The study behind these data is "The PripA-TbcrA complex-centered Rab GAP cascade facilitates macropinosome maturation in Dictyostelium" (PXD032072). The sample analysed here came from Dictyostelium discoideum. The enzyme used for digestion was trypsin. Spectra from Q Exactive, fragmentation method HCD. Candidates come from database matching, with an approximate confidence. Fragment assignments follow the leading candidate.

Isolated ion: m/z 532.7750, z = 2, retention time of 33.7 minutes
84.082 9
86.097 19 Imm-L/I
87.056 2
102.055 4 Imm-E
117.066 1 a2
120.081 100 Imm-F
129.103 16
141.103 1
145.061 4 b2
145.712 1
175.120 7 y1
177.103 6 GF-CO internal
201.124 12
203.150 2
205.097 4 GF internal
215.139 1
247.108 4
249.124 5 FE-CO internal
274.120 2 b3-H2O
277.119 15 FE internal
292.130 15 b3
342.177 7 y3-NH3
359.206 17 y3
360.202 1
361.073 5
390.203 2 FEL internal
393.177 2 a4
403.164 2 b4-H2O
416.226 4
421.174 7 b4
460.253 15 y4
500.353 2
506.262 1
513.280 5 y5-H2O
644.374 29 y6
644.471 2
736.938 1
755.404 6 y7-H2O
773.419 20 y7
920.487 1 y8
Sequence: SGFELATPSR
Est. probability: 99%
Mods: none
Elemental formula: C46H73N13O16
Calculated monoisotopic mass: 1063.5298 Da
Precursor mass error: +5.3 ppm
Bonds covered: 6 of 9
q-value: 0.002
Protein's organism: Dictyostelium discoideum
Cleavage: one end was not made by the enzyme